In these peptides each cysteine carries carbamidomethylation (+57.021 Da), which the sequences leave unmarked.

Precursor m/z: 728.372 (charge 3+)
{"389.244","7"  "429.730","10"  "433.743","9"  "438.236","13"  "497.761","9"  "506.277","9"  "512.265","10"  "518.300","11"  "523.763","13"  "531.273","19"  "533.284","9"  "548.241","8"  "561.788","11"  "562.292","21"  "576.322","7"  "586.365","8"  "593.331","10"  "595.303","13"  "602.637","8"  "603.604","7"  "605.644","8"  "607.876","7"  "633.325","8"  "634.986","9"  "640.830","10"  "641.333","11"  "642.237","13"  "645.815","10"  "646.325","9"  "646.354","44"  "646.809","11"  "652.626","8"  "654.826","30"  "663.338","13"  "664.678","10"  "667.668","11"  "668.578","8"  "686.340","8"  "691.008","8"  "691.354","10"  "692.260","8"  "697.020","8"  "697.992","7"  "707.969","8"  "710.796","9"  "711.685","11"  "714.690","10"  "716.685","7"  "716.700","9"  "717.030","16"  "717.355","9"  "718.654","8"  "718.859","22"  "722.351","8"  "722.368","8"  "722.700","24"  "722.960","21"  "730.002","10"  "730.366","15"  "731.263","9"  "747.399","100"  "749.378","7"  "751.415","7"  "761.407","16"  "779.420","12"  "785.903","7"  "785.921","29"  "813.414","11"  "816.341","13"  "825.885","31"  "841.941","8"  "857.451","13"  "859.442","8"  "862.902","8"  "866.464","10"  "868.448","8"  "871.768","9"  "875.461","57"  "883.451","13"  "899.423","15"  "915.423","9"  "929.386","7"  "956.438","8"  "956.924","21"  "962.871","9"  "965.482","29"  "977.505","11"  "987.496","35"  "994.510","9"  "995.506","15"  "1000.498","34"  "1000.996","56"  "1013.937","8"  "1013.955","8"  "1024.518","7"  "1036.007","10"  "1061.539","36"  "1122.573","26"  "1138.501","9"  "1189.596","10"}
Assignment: VGVWHSLSQQWQTQELTR
Estimated confidence: 99%
Matched intensity: 37%
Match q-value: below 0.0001
Neutral mass: 2182.094 Da
Stretches of unproven order: V1-L7, E15-R18
Fragment assignments: y7 2+ at 438.236; b9 2+ at 497.761; y4 at 518.300; y8 2+ at 531.273; b10 2+ at 561.788; y9 2+ at 595.303; b11-H2O 2+ at 645.815; b11-NH3 2+ at 646.325; y5 at 646.354; b11 2+ at 654.826; b12 2+ at 718.859; p-H2O 3+ at 722.368; p-NH3 3+ at 722.700; y6-NH3 at 730.366; y6 at 747.399; b7-H2O at 761.407; b7 at 779.420; y7-H2O at 857.451; b8 at 866.464; y7 at 875.461; b9 at 994.510; y8 at 1061.539; b10 at 1122.573; y9 at 1189.596

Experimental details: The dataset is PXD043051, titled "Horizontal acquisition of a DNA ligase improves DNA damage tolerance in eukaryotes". Sample: Adineta vaga. Recorded for this sample: material: whole animal soluble protein extract. The protease used was trypsin. Source instrument: timsTOF Pro.